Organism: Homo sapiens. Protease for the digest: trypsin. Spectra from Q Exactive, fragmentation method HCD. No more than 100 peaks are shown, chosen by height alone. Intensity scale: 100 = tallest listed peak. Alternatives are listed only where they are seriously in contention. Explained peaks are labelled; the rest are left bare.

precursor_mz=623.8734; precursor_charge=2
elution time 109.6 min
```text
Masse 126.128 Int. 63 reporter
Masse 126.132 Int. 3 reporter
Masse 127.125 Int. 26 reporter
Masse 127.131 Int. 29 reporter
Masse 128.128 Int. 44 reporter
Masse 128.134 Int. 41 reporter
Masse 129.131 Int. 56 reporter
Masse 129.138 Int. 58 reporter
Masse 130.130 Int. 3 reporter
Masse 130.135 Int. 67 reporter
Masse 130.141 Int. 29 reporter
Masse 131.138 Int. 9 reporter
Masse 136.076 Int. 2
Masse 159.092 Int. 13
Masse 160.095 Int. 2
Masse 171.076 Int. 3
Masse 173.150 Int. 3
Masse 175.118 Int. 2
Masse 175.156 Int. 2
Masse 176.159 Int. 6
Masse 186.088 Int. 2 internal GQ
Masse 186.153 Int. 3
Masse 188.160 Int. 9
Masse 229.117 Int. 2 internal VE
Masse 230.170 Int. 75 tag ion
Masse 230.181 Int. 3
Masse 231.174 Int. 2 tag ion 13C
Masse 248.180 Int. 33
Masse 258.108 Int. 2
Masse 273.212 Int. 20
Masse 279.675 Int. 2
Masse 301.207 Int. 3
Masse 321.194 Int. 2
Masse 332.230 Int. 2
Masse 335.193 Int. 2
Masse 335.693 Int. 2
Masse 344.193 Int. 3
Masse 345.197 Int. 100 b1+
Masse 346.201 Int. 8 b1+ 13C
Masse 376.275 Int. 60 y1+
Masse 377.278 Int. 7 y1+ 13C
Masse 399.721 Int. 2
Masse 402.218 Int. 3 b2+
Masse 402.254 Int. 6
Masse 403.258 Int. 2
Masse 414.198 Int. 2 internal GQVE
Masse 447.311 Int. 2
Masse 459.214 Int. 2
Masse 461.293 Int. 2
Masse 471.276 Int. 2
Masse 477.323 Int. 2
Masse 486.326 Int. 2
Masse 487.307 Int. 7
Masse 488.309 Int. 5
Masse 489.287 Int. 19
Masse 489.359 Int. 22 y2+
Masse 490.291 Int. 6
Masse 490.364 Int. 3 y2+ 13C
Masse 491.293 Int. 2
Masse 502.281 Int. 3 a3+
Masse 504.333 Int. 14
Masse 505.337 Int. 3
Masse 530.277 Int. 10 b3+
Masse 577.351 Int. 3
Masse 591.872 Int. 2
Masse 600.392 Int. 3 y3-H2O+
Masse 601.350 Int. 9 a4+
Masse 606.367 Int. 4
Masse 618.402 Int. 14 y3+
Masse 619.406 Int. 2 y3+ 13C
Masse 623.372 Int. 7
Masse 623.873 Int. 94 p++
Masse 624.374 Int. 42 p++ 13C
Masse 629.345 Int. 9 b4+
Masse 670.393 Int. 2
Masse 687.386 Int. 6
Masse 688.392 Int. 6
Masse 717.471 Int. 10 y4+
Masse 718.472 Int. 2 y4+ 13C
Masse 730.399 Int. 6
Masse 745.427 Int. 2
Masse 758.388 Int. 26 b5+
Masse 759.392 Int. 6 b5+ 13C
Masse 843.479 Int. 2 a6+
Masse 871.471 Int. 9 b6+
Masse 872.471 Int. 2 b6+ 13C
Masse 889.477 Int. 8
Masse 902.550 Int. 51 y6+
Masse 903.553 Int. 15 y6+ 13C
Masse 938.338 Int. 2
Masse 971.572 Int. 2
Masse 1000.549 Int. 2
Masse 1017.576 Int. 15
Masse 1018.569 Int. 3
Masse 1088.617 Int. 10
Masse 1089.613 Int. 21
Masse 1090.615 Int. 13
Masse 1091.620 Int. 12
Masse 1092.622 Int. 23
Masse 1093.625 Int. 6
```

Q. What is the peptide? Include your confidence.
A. (+229.16)-N(+0.98)GQVEIK(+229.16)
ID confidence: very high, 99%

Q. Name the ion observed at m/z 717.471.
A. m/z 717.471 is due to y4+, that is, the last 4 residues (VEIK), charge 1+.

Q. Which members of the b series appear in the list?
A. b1, b2, b3, b4, b5 and b6.